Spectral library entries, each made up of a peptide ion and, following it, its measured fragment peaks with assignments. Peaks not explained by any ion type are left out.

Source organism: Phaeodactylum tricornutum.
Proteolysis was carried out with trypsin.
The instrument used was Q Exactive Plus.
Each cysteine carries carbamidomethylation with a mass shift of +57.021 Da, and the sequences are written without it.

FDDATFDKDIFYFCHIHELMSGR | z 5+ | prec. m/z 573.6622
201.122 : 249 <internal DI-CO>
203.064 : 106 <internal DD-CO>
217.096 : 409 <y4-NH3(2+)>
221.127 : 210 <internal TF-CO>
223.154 : 112 <internal HI-CO>
229.117 : 57 <internal DI>
231.060 : 347 <internal DD>
232.140 : 90 <y2>
235.107 : 424 <a2>
244.128 : 240 <internal DK>
249.122 : 70 <internal TF>
251.149 : 93 <internal HI>
263.101 : 271 <b2>
283.142 : 258 <internal FY-CO>
298.095 : 202 <internal CH>
302.098 : 94 <internal DDA>
311.138 : 99 <internal FY>
319.170 : 398 <y3>
378.126 : 82 <b3>
411.177 : 87 <internal CHI>
415.202 : 71 <y7(2+)>
445.161 : 81 <internal FCH>
450.213 : 476 <y4>
471.740 : 66 <y8(2+)>
506.221 : 76 <internal FDKD>
540.273 : 261 <y9(2+)>
563.292 : 340 <y5>
620.286 : 246 <y10(2+)>
692.335 : 505 <y6>
693.822 : 517 <y11(2+)>
775.351 : 533 <y12(2+)>
829.392 : 999 <y7>
848.881 : 403 <y13(2+)>
942.479 : 423 <y8>
1055.416 : 78 <b9>
1079.545 : 224 <y9>
Assignment confidence: 0.99

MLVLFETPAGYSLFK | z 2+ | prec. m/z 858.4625
120.080 : 473 <imm F>
129.102 : 186 <y1-H2O>
130.086 : 57 <y1-NH3>
136.075 : 259 <imm Y>
147.112 : 124 <y1>
173.128 : 66 <internal SL-CO>
185.164 : 102 <internal LV-CO>
201.122 : 102 <internal SL>
213.159 : 167 <internal LV>
217.136 : 624 <a2>
226.117 : 61 <internal PAG>
233.164 : 94 <internal LF-CO>
245.131 : 999 <b2>
261.158 : 101 <internal LF>
277.117 : 82 <internal FE>
294.180 : 108 <y2>
326.241 : 74 <internal LVL>
344.198 : 578 <b3>
389.179 : 52 <internal PAGY>
407.265 : 49 <y3>
476.213 : 83 <internal PAGYS>
494.296 : 167 <y4>
714.386 : 113 <y6>
785.414 : 62 <y7>
816.426 : 104 <b7-H2O>
882.467 : 454 <y8>
983.515 : 199 <y9>
1094.552 : 84 <y10-H2O>
1112.557 : 180 <y10>
1259.627 : 225 <y11>
1372.701 : 175 <y12>
Assignment confidence: 0.90

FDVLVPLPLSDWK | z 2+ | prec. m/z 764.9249
120.080 : 382 <imm F>
129.102 : 155 <y1-H2O>
147.112 : 87 <y1>
159.090 : 98 <imm W>
173.127 : 59 <internal LS-CO>
183.148 : 122 <internal PL-CO>
185.163 : 185 <internal VL-CO>
201.122 : 160 <internal LS>
211.142 : 139 <internal PL>
213.158 : 280 <internal VL>
215.101 : 54 <internal DV>
235.106 : 96 <a2>
263.100 : 460 <b2>
298.176 : 43 <internal PLS>
328.185 : 150 <internal DVL>
333.190 : 159 <y2>
334.174 : 80 <a3>
362.168 : 999 <b3>
413.200 : 264 <internal PLSD>
427.253 : 54 <internal DVLV>
447.257 : 126 <a4>
475.252 : 271 <b4>
535.244 : 142 <y4>
623.333 : 121 <internal PLPLSD>
727.378 : 87 <y6-H2O>
745.383 : 804 <y6>
858.461 : 65 <y7>
955.518 : 963 <y8>
1054.584 : 171 <y9>
1167.666 : 64 <y10>
Assignment confidence: 0.99